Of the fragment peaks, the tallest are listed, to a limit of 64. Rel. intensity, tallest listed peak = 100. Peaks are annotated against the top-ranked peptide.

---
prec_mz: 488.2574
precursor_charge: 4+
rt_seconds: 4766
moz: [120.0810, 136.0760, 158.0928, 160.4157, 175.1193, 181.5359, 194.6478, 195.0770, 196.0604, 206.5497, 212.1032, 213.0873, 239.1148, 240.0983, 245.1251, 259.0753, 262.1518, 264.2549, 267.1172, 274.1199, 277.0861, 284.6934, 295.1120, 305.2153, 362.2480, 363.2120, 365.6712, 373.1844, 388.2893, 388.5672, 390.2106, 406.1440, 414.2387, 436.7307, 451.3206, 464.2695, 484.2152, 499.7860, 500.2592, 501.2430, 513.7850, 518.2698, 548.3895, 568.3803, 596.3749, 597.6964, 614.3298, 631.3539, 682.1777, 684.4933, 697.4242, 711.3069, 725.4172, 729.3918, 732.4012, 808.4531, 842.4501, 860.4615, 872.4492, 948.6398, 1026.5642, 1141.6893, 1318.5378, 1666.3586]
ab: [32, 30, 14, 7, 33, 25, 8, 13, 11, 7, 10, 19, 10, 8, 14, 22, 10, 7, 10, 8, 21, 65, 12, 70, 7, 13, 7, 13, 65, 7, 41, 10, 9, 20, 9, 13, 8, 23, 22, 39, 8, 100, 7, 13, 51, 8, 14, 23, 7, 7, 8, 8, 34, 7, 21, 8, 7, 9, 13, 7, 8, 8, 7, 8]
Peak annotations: 120.0810 is immonium F, 136.0760 is immonium Y, 158.0928 is y1-NH3, 175.1193 is y1, 245.1251 is y2-NH3, 259.0753 is internal EM(+15.99)-H2O, 262.1518 is y2, 267.1172 is internal M(+15.99)F-CO, 277.0861 is internal EM(+15.99), 295.1120 is internal M(+15.99)F, 305.2153 is intact tag, 363.2120 is b3 2+, 373.1844 is y3-NH3, 390.2106 is y3, 414.2387 is internal AQTL, 436.7307 is b4 2+, 500.2592 is y4-H2O, 501.2430 is y4-NH3, 518.2698 is y4, 568.3803 is a2, 596.3749 is b2, 614.3298 is y5-NH3, 631.3539 is y5, 697.4242 is a3, 725.4172 is b3, 732.4012 is y6, 808.4531 is b4-CH4SO, 842.4501 is y7-H2O, 860.4615 is y7, 872.4492 is b4, 1026.5642 is b6-CH4SO
Putative peptide: K(+304.21)YEM(+15.99)FAQTLQQSR (strong, 85%); or (+304.21)-KYEM(+15.99)FAQTLQQSR (very weak, 10%)
Molecular formula: C79[13C]7H137N21[15N]2O26S | Monoisotopic mass: 1949.0001 Da | Precursor error: +0.2 ppm | Intensity explained: 63% | Bonds covered: 10 of 12 | Species: Mus musculus | Order not shown by the fragments: K1-Y2, F5-A6

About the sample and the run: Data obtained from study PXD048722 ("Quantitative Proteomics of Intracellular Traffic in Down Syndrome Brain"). The material is from Mus musculus. Conditions of this sample: strain: Ts65Dn x B6C3F1 offspring; material: cerebral cortex synaptic fraction; extract: Triton-insoluble synaptic fraction. The peptides come from proteins digested with trypsin. The instrument was Orbitrap Fusion.